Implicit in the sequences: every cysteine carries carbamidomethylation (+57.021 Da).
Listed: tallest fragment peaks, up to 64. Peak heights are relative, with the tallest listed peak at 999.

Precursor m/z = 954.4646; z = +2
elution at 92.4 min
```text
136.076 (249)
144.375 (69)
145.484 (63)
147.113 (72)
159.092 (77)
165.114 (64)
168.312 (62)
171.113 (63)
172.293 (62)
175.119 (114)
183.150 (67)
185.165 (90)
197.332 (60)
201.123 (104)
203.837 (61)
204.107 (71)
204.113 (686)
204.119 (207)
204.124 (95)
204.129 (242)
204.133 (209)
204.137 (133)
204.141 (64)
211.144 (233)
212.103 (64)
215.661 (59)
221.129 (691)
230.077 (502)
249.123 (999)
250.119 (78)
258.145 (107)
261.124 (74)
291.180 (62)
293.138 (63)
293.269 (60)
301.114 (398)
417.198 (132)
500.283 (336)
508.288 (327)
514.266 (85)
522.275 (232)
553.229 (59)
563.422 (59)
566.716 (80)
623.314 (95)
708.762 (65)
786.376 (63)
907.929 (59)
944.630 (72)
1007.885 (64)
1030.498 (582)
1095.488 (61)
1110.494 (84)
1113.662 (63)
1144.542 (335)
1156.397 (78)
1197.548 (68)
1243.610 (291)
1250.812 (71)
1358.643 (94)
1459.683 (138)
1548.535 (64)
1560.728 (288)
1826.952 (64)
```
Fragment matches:
- 136.076: immonium Y
- 175.119: y1
- 201.123: int VT
- 212.103: int NP
- 221.129: a2
- 249.123: b2
- 417.198: int VTTD
- 508.288: y4
- 623.314: y5
- 786.376: y6
- 1030.498: y8
- 1144.542: y9
- 1243.610: y10
- 1358.643: y11
- 1459.683: y12
- 1560.728: y13
Possible sequences: {"TFVTTDVNPFYDSFVR": "99%"}
Modifications: none
Elemental formula: C89H126N20O27
Calculated monoisotopic mass: 1906.9101 Da
Matched intensity: 44%
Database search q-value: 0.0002

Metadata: Protease for the digest: trypsin. The data come from Q Exactive.